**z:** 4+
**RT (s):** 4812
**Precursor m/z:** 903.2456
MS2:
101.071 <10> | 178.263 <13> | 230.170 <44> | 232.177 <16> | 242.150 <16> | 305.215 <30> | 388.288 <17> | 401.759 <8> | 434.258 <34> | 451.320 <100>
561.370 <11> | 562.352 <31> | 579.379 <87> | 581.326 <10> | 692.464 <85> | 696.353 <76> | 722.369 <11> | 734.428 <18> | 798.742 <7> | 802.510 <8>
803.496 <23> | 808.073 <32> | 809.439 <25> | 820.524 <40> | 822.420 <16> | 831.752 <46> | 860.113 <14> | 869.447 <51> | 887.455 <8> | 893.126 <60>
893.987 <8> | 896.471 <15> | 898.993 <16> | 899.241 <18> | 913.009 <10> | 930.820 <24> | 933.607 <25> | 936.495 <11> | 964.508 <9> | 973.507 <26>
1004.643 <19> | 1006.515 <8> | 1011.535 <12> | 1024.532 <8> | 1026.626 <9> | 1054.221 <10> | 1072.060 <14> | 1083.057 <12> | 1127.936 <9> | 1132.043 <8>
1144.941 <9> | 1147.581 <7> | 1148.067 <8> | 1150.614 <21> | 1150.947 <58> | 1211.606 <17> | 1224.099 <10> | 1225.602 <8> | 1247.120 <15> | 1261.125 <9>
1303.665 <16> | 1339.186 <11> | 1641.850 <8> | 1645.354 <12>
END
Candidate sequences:
1) [TMTpro]-EFDISQQNSK[TMTpro]IEDEQALALQLQK[TMTpro] with a sodium ion in place of a proton (+21.982 Da); the site is not settled, 0.90
Organism: Mus musculus
Measured neutral mass: 3608.953 Da
Assigned peaks: 101.071 is Imm-Q, 242.150 is int. LQ, 305.215 is whole tag, 434.258 is b1, 451.320 is y1, 561.370 is y2-H2O, 562.352 is y2-NH3, 579.379 is y2, 581.326 is b2, 692.464 is y3, 696.353 is b3, 734.428 is y10++, 802.510 is y4-H2O, 803.496 is y4-NH3, 809.439 is b4, 820.524 is y4, 896.471 is b5, 898.993 is parent-NH3++++, 899.241 is parent-NH3++++ isotope, 913.009 is y13++, 933.607 is y5, 1004.643 is y6, 1006.515 is b6-H2O, 1024.532 is b6, 1072.060 is b13++, 1147.581 is b14++, 1211.606 is b15++, 1247.120 is b16++, 1303.665 is b17++, 1339.186 is b18++

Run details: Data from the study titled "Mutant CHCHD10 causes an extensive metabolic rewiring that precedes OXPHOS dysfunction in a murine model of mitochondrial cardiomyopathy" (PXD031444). Organism(s): Mus musculus. Sample details: material: heart. The sample was digested using trypsin. MS/MS on Orbitrap Fusion Lumos, fragmentation by HCD.